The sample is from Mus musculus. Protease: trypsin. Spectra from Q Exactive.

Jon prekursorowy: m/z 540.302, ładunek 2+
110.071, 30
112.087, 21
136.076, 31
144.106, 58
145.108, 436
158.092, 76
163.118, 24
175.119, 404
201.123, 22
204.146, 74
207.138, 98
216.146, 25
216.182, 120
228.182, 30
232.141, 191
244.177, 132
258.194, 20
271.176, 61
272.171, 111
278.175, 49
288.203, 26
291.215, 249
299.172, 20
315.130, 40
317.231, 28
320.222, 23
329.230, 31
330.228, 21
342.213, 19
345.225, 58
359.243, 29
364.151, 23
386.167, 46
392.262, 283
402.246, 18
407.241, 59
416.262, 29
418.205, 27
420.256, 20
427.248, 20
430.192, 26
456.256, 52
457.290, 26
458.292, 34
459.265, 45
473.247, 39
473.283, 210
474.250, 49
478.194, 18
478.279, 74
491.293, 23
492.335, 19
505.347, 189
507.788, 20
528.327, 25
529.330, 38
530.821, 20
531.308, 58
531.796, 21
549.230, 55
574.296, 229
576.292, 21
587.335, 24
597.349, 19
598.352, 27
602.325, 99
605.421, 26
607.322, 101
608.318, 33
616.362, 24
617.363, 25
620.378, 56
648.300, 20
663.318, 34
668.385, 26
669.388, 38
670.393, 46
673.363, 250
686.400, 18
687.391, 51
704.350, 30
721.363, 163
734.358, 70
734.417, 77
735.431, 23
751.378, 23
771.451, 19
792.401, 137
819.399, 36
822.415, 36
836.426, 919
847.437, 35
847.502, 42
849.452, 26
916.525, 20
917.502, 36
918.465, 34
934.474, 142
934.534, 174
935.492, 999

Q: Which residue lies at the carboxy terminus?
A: Residue: arginine (R).

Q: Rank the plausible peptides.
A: [+144.1021]-VYAENAIR (0.99)

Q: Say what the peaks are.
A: 112.087 = imm R-NH3 | 136.076 = imm Y | 145.108 = tag ion | 158.092 = y_1-NH3 | 175.119 = y_1 | 216.182 = a_1 | 244.177 = b_1 | 271.176 = y_2-NH3 | 288.203 = y_2 | 299.172 = int NAI | 315.130 = int AEN | 342.213 = y_3-NH3 | 359.243 = y_3 | 364.151 = int YAE | 386.167 = int AENA | 407.241 = b_2 | 456.256 = y_4-NH3 | 473.283 = y_4 | 478.194 = int YAEN | 478.279 = b_3 | 602.325 = y_5 | 607.322 = b_4 | 673.363 = y_6 | 721.363 = b_5 | 792.401 = b_6 | 819.399 = y_7-NH3 | 836.426 = y_7